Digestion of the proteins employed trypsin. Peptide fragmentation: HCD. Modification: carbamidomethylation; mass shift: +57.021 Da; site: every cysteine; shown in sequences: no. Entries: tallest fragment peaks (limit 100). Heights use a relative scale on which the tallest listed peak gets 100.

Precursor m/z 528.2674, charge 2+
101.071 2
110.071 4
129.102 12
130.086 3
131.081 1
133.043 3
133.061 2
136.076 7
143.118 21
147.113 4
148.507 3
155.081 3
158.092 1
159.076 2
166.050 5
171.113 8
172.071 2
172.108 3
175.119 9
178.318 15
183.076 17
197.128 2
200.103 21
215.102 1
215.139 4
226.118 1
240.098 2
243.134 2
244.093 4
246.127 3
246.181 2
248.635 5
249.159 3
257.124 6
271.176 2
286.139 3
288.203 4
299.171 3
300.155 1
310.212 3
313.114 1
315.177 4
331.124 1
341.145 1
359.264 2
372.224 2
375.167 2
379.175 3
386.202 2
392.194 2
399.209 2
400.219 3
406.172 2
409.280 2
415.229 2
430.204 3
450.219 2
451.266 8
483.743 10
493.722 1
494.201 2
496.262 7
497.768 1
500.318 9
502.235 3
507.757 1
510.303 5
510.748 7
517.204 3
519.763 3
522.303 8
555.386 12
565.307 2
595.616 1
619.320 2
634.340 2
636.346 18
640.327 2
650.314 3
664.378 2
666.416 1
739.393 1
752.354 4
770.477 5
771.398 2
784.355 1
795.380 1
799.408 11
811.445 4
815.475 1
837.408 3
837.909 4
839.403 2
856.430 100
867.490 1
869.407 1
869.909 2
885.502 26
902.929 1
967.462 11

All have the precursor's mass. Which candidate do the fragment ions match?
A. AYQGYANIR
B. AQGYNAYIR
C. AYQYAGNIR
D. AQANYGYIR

B, which is AQGYNAYIR. The number of matched b and y ions is 3 for A, 9 for B, 2 for C and 5 for D.

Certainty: 0.99
Explained peaks: 101.071 -> Imm-Q; 136.076 -> Imm-Y; 158.092 -> y1-NH3; 172.108 -> a2; 175.119 -> y1; 183.076 -> b2-NH3; 200.103 -> b2; 240.098 -> b3-NH3; 257.124 -> b3; 271.176 -> y2-NH3; 288.203 -> y2; 406.172 -> int. GYNA; 451.266 -> y3; 517.204 -> b5-NH3; 522.303 -> y4; 619.320 -> y5-NH3; 636.346 -> y5; 799.408 -> y6; 839.403 -> y7-NH3; 856.430 -> y7; 967.462 -> y8-NH3